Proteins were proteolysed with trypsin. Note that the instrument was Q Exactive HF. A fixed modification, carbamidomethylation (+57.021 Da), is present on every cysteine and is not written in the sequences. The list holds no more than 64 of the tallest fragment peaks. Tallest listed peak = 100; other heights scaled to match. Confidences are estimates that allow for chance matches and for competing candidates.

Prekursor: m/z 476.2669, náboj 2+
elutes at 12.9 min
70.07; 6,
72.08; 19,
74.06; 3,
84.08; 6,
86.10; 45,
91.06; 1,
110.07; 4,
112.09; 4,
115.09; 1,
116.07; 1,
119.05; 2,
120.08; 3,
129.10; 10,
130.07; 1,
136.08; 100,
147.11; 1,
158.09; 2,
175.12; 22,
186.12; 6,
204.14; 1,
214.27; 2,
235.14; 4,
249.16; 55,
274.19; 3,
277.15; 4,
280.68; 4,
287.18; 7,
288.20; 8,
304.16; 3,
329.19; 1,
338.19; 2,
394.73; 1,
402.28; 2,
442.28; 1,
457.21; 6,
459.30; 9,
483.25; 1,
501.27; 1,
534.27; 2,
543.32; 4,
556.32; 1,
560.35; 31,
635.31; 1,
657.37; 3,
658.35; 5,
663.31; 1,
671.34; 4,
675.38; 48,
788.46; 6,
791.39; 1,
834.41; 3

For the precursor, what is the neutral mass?
Using (m/z − 1.00728) × 2, the mass is 950.519 Da.

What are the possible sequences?
YIDTGKVR
Confidence: confident, 99%

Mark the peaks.
imm. V (72.08); imm. T (74.06); imm. K-17 (84.08); imm. L/I (86.10); imm. R-17 (112.09); imm. Y (136.08); y1-17 (158.09); y1 (175.12); int. GK (186.12); a2 (249.16); y2 (274.19); b2 (277.15); y5^2 (280.68); y6-18^2 (329.19); y6^2 (338.19); y7^2 (394.73); y3 (402.28); y4-17 (442.28); y4 (459.30); y5-17 (543.32); y5 (560.35); y6-18 (657.37); y6-17 (658.35); y6 (675.38); y7 (788.46)

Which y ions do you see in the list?
y1, y2, y3, y4, y5, y6 and y7.

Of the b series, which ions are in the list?
b2.

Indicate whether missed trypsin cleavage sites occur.
The count is 1, after K6.